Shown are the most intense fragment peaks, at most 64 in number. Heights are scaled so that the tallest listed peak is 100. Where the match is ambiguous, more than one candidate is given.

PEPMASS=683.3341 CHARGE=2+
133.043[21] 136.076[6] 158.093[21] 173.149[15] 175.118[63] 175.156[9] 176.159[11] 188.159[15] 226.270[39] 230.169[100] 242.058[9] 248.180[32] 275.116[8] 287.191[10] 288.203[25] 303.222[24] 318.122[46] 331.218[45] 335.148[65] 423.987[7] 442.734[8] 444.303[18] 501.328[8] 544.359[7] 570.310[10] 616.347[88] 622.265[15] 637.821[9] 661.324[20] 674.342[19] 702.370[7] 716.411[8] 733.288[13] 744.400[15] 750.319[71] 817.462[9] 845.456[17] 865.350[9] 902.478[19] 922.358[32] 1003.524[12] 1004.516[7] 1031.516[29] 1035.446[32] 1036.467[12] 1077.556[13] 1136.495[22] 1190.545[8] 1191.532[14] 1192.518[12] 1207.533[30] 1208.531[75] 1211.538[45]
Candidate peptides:
  [+229.1629]-TLGDQTGEC[+57.0215]R, 0.99
Explained intensity: 63%
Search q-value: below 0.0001
From protein: Tetratricopeptide repeat protein 28 (TTC28, Q96AY4)
Position in protein: 266-275
Assignments:
133.043 Imm-C(cam)
158.093 y1-NH3
175.118 y1
230.169 whole tag
303.222 a1
318.122 y2-NH3
331.218 b1
335.148 y2
444.303 b2
501.328 b3
616.347 b4
622.265 y5
674.342 parent-H2O(2+)
716.411 a5
733.288 y6-NH3
744.400 b5
750.319 y6
817.462 a6
845.456 b6
865.350 y7
902.478 b7
922.358 y8
1003.524 a8
1031.516 b8
1035.446 y9
1191.532 b9

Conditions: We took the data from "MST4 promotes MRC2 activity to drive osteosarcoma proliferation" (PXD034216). Sampled organism(s): Homo sapiens. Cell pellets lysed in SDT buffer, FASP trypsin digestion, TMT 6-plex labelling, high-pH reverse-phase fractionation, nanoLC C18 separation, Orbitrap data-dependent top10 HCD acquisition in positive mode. The sample: strain: SaOS-2; material: osteosarcoma cells; tmt mix: MST4 overexpression and empty vector control, three replicates each. The proteins underwent trypsin digestion. The instrument was Orbitrap Fusion, and the fragmentation method was HCD.